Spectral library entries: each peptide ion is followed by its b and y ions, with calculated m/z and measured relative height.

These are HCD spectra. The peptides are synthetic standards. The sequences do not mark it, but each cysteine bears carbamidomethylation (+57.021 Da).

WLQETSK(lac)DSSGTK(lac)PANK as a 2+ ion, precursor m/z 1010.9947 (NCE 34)
147.1128:5 "y1"
261.1557:18 "y2"
300.1707:17 "b2"
332.1928:12 "y3"
428.2292:14 "b3"
429.2456:100 "y4"
557.2719:6 "b4"
629.3617:11 "y5"
730.4094:5 "y6"
787.4308:10 "y7"
874.4629:12 "y8"
945.4677:9 "b7"
961.4949:14 "y9"
1076.5219:20 "y10"
1276.6379:7 "y11"
1363.6699:11 "y12"
1464.7177:11 "y13"
1593.7603:8 "y14"

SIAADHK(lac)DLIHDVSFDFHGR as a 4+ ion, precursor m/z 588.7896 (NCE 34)
175.1190:25 "y1"
185.1033:43 "y3^2"
201.1234:74 "b2"
232.1404:36 "y2"
258.6375:57 "y4^2"
272.1605:20 "b3"
316.1510:9 "y5^2"
343.1976:7 "b4"
369.1993:41 "y3"
389.6852:8 "y6^2"
398.2034:6 "b7^2"
406.1880:20 "y10^3"
433.2012:14 "y7^2"
458.2245:3 "b5"
481.5774:5 "y12^3"
482.7354:3 "y8^2"
516.2678:65 "y4"
540.2489:11 "y9^2"
595.2834:61 "b6"
608.7783:58 "y10^2"
631.2947:37 "y5"
632.3113:26 "y15^3"
637.3304:5 "b11^2"
665.3204:9 "y11^2"
670.6536:14 "y16^3"
694.3327:18 "y17^3"
694.8439:17 "b12^2"
718.0117:74 "y18^3"
721.8624:5 "y12^2"
744.3781:4 "b13^2"
778.3631:31 "y6"
779.3759:27 "y13^2"
787.8941:5 "b14^2"
795.3995:13 "b7"
865.3951:100 "y7"
879.4339:24 "y14^2"
910.4265:21 "b8"
918.9418:14 "b16^2"
947.9634:5 "y15^2"
964.4636:58 "y8"
1005.4769:6 "y16^2"
1023.5106:18 "b9"
1079.4905:84 "y9"
1136.5946:14 "b10"
1216.5494:21 "y10"

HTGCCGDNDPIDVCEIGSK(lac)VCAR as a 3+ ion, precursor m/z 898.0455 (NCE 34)
175.1190:100 "y1"
203.5970:20 "y3^2"
246.1561:10 "y2"
849.4247:22 "y7"

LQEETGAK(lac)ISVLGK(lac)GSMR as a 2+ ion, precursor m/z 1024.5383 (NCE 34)
175.1190:24 "y1"
242.1499:37 "b2"
306.1594:4 "y2"
371.1925:16 "b3"
393.1915:3 "y3"
450.2129:27 "y4"
500.2351:4 "b4"
650.3290:6 "y5"
707.3505:47 "y6"
729.3414:5 "b7"
820.4346:43 "y7"
919.5030:19 "y8"
929.4575:5 "b8"
1006.5350:100 "y9"
1119.6190:67 "y10"
1319.7351:46 "y11"
1390.7722:19 "y12"
1447.7937:49 "y13"
1548.8414:30 "y14"
1677.8840:13 "y15"
1806.9266:12 "y16"

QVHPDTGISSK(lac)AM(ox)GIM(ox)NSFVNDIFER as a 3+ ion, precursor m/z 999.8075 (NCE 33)
175.1190:71 "y1"
228.1343:17 "b2"
304.1616:24 "y2"
365.1932:65 "b3"
451.2299:75 "y3"
564.3140:96 "y4"
577.2729:15 "b5"
647.3253:13 "b12^2"
679.3409:32 "y5"
735.3420:13 "b7"
749.3538:14 "b14^2"
793.3839:75 "y6"
848.4261:32 "b8"
892.4523:75 "y7"
935.4581:30 "b9"
988.4662:13 "y16^2"
1022.4902:46 "b10"
1039.5208:100 "y8"
1075.4983:39 "y18^2"
1126.5527:56 "y9"
1222.6062:26 "b11"
1240.5957:78 "y10"
1293.6433:32 "b12"
1387.6311:49 "y11"
1440.6787:13 "b13"

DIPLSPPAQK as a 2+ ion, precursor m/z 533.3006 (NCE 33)
147.1128:8 "y1"
229.1183:8 "b2"
270.6606:2 "y5^2"
275.1714:3 "y2"
314.1767:1 "y6^2"
326.1711:4 "b3"
346.2085:1 "y3"
419.2451:51 "y8^2"
443.2613:13 "y4"
540.3140:66 "y5"
627.3461:100 "y6"
740.4301:26 "y7"
837.4828:31 "y8"

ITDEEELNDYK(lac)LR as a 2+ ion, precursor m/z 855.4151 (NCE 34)
175.1190:53 "y1"
215.1390:35 "b2"
288.2030:44 "y2"
330.1660:13 "b3"
459.2086:9 "b4"
488.3191:20 "y3"
588.2512:6 "b5"
651.3824:58 "y4"
766.4094:33 "y5"
880.4523:100 "y6"
993.5364:92 "y7"
1122.5790:70 "y8"
1251.6216:58 "y9"
1380.6642:30 "y10"
1495.6910:56 "y11"
1596.7388:24 "y12"